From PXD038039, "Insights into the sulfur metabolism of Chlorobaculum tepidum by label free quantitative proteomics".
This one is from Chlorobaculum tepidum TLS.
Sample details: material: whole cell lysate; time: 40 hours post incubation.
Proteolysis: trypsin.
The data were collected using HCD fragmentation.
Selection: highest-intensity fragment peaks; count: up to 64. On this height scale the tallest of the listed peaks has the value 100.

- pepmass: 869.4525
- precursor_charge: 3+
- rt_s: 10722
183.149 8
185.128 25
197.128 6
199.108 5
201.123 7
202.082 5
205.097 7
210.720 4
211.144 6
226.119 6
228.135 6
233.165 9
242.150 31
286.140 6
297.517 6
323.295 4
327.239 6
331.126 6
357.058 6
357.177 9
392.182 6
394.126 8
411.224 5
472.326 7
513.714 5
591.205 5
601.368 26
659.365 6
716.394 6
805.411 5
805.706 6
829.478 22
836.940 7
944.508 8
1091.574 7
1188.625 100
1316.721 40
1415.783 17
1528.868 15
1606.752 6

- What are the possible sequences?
  IAGLDSGADDYLVKPFDLDELLAR (firm)

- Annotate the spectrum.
  y4+: 472.33
y5+ +E: 601.37
y6+ +D: 716.39
y7+ +L: 829.48
y8+ +D: 944.51
y9+ +F: 1091.57
y10+ +P: 1188.63
y11+ +K: 1316.72
y12+ +V: 1415.78
y13+ +L: 1528.87
b2+ +IA: 185.13
b3+ +G: 242.15
int GLD: 286.14
int DSGA: 331.13
int AGLD: 357.18
int DYL: 392.18
int DDY: 394.13